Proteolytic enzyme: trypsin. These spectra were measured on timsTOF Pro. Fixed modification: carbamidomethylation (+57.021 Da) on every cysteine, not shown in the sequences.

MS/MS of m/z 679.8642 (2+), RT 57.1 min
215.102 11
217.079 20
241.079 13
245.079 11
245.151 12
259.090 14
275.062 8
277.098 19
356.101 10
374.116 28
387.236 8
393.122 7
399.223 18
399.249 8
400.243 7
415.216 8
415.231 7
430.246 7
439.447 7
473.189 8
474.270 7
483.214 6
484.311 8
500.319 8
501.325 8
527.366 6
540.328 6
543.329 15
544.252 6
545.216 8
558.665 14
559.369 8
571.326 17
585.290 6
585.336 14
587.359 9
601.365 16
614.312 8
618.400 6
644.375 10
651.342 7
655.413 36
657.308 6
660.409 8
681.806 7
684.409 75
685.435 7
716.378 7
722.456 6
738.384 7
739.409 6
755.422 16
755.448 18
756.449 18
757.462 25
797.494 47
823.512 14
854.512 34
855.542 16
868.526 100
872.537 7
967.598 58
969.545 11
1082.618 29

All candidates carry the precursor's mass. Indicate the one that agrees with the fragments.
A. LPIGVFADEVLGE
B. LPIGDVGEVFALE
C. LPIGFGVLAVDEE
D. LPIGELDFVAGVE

C, peptide LPIGFGVLAVDEE. b and y ions matched in the spectrum: 0 for A, 0 for B, 7 for C and 0 for D.

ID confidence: 99%
Fragment annotation:
215.102 → int. VD
259.090 → y2-H2O
277.098 → y2
374.116 → y3-H2O
399.223 → int. LAVD
415.231 → int. PIGF
473.189 → y4-H2O
571.326 → int. PIGFGV
585.336 → b6
657.308 → y6-H2O
684.409 → b7
797.494 → b8
868.526 → b9
967.598 → b10
1082.618 → b11